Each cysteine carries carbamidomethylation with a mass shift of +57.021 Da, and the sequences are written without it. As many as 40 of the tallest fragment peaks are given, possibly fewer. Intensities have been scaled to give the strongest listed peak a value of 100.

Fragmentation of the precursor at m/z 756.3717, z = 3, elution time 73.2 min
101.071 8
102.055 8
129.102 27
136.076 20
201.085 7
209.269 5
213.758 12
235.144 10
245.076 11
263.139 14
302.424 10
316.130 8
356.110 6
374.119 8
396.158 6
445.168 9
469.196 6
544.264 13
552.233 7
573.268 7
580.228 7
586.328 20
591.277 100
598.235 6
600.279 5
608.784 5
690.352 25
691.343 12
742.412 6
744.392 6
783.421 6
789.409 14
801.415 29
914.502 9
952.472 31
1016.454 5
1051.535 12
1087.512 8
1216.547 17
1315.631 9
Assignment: KLGQSLDCNAEVYVVPW[+31.9898]EK
Confidence in the match: uncertain, 40%
Could also be: -
Observed mass: 2266.093 Da
Marked peaks:
101.071 immonium Q
102.055 immonium E
129.102 y1-H2O
136.076 immonium Y
201.085 internal AE
235.144 internal VY-CO
263.139 internal VY
316.130 internal PW[+31.9898]
544.264 b10^2
573.268 y4-H2O
591.277 y4
600.279 b11-NH3^2
608.784 b11^2
690.352 y5
742.412 b7
789.409 y6
952.472 y7
1051.535 y8
1087.512 b10
1216.547 b11
1315.631 b12

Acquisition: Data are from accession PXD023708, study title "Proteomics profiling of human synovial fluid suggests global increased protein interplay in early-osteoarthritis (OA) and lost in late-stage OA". The sample analysed here came from Homo sapiens. Recorded for this sample: material: synovial fluid; clinical group: knee osteoarthritis. Proteins were subjected to digestion with trypsin. Instrument: Q Exactive HF-X, HCD.